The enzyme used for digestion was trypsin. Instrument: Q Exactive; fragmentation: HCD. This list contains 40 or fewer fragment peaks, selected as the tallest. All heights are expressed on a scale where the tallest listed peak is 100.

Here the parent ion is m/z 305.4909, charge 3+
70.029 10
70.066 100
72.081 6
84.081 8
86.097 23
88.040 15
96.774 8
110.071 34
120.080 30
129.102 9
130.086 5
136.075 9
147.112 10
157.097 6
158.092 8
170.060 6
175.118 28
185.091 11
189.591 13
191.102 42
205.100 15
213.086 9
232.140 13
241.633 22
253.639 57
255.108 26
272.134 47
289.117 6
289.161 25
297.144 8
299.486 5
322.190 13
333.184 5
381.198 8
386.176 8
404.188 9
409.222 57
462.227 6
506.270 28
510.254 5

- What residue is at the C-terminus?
  Arginine (R).

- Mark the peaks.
  - imm P, 70.066
- y4++, 253.639
- y3+, 409.222
- b2+, 272.134
- imm H, 110.071
- imm F, 120.080
- y1+, 175.118
- y4+, 506.270
- b2-NH3+, 255.108
- a1+, 88.040
- b3++, 205.100
- y2+, 322.190
- internal PS, 185.091
- a3+, 381.198
- b5++, 297.144
- y1-NH3+, 158.092
- internal PS-CO, 157.097
- precursor-H2O+++, 299.486

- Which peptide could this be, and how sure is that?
    DRHPSFR 0.98

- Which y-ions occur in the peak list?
  y1, y2, y3 and y4.

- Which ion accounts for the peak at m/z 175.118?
  m/z 175.118 = y1+; the last residue (R), charge 1+.

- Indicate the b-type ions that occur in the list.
  b2, b3 and b5.